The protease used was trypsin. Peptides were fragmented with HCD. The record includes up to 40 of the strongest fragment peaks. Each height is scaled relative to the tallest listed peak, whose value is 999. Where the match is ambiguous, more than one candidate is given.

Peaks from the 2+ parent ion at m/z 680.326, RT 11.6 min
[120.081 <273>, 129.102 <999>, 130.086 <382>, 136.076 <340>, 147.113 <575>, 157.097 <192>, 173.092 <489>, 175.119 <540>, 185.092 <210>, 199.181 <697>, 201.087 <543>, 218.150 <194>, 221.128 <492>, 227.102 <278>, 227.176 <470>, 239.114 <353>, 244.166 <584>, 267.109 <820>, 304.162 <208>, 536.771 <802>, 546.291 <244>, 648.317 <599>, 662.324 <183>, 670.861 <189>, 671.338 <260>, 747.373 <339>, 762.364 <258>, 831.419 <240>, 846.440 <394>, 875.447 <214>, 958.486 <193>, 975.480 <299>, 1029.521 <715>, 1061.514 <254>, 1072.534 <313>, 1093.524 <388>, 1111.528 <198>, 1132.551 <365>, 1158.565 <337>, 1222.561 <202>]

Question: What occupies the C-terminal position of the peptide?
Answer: Lysine, symbol K.

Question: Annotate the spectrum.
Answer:
m/z 129.10: y1-H2O+
m/z 130.09: y1-NH3+
m/z 147.11: y1+
m/z 173.09: a2+
m/z 201.09: b2+
m/z 244.17: y2+
m/z 536.77: y9++
m/z 747.37: y6+
m/z 846.44: y7+
m/z 975.48: y8+
m/z 1072.53: y9+

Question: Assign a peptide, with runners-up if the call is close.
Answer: AESPEVEM[Oxidation]NLPK (confident, 98%)
Another precursor seems to contribute: HEAM[Oxidation]ITDLEER, 2+, precursor 680.32. Ions: y1+ 175.12, b2+ 267.11, y2+ 304.16, y4+ 546.29, y6+ 762.36, y7+ 875.45, y9+ 1093.52, y10+ 1222.56